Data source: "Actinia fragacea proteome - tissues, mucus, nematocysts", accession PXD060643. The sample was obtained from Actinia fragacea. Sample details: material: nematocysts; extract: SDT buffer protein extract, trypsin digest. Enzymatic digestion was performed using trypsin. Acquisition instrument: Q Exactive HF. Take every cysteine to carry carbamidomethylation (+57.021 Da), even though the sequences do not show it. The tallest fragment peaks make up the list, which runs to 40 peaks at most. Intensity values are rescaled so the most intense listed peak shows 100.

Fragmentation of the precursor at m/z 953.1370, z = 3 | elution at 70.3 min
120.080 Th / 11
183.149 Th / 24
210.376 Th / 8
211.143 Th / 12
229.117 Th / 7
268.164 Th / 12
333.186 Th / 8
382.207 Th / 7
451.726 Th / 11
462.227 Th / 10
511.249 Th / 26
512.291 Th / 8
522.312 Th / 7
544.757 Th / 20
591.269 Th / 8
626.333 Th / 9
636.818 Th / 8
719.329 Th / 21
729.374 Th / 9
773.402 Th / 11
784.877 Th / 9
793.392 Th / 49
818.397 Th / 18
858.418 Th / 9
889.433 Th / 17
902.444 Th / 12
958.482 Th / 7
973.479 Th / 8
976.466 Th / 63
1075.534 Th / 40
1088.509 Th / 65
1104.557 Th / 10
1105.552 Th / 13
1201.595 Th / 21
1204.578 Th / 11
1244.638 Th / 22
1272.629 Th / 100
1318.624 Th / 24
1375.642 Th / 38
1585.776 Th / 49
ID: RNLQNFEADLAPIGNEVSAVQEEASR
Confidence: secure, 99%
Close rivals: none
Modifications: none; Formula: C120H193N37O44; Calculated monoisotopic mass: 2856.4002 Da; Error: -3.9 ppm; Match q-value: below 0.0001; Protein match: Spectrin beta chain (LOC116290061, A0A6P8HCV3); Position in protein: 1889-1914; Measured neutral mass: 2856.389 Da
Peak labels:
y3: 333.186
y4: 462.227
y5: 591.269
y6: 719.329
y7: 818.397
y8: 889.433
y9: 976.466
y10: 1075.534
y11: 1204.578
y12: 1318.624
y13: 1375.642
y15: 1585.776
y15 2+: 793.392
b4: 512.291
b5: 626.333
b6: 773.402
b7: 902.444
b7 2+: 451.726
b8: 973.479
b9: 1088.509
b9 2+: 544.757
b10: 1201.595
b11: 1272.629
b11 2+: 636.818
y15-NH3 2+: 784.877
a11: 1244.638
int. PI-CO: 183.149
int. PI: 211.143
int. DL: 229.117
int. PIG: 268.164
int. PIGN: 382.207
int. PIGNE: 511.249
F immonium: 120.080